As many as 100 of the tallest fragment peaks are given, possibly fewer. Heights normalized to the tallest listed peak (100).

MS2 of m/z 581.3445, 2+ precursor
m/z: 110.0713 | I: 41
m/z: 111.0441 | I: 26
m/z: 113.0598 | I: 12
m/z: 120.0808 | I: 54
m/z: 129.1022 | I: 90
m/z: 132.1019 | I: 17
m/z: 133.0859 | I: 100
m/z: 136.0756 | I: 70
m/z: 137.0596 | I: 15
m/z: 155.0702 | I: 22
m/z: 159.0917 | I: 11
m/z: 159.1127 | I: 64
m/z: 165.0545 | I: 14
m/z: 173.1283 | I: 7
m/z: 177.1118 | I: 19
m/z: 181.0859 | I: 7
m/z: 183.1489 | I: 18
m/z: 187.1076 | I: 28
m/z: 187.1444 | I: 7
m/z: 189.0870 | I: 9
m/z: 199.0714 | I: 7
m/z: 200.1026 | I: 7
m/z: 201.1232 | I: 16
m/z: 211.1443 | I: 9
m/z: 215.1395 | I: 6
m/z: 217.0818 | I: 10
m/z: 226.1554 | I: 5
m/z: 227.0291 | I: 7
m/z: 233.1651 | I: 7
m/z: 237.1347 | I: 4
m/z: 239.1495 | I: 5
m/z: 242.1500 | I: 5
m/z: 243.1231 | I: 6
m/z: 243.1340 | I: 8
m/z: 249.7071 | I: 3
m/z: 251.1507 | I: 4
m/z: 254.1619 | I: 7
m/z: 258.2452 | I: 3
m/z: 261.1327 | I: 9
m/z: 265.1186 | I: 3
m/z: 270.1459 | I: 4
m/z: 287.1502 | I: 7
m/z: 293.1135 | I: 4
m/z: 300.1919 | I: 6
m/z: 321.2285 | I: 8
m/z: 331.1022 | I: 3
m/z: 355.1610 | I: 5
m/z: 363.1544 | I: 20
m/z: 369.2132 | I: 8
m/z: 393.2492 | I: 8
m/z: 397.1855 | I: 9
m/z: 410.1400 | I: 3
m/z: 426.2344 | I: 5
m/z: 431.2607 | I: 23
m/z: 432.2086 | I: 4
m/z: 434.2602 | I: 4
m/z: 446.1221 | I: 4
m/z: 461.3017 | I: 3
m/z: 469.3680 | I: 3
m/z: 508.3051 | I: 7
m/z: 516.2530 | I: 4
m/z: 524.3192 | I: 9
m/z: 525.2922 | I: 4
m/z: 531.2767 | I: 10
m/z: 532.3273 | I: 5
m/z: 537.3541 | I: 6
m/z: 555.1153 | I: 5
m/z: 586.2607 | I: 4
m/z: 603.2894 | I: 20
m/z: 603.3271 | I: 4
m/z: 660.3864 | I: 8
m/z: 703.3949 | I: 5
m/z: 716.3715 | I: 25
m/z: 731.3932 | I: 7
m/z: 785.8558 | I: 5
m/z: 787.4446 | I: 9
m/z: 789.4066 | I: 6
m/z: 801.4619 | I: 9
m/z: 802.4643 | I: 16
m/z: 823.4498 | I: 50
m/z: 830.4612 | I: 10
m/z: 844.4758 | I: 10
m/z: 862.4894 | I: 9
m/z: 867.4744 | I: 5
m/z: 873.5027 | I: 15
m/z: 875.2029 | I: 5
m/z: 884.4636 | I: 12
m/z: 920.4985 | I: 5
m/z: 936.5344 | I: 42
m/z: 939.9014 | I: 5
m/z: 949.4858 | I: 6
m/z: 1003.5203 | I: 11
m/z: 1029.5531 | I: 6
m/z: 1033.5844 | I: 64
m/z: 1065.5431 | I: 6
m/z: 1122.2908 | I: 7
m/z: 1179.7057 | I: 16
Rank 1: KPLYQMRLL, secure
PTMs: none
Molecular formula: C54H92N14O12S
Calculated monoisotopic mass: 1160.6740 Da
Share of listed intensity explained: 20%
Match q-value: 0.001
Protein's organism: Homo sapiens
Precursor neutral mass: 1160.674 Da
Explained peaks:
  132.1019 y1
  136.0756 imm. Y
  226.1554 b2
  321.2285 b3-H2O
  532.3273 y4
  660.3864 y5
  823.4498 y6
  936.5344 y7
  1033.5844 y8

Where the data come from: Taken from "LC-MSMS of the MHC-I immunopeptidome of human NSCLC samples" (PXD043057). The material is from Homo sapiens. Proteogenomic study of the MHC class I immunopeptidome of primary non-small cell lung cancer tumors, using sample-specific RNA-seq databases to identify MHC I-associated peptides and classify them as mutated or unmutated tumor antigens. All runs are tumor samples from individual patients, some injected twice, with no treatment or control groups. Conditions of this sample: material: lung tumor tissue; clinical group: non-small cell lung carcinoma; extract: MHC class I immunoprecipitation (W6/32), eluted peptides. Take into account that no protease digestion was applied to these peptides. The spectra were recorded on orbitrap.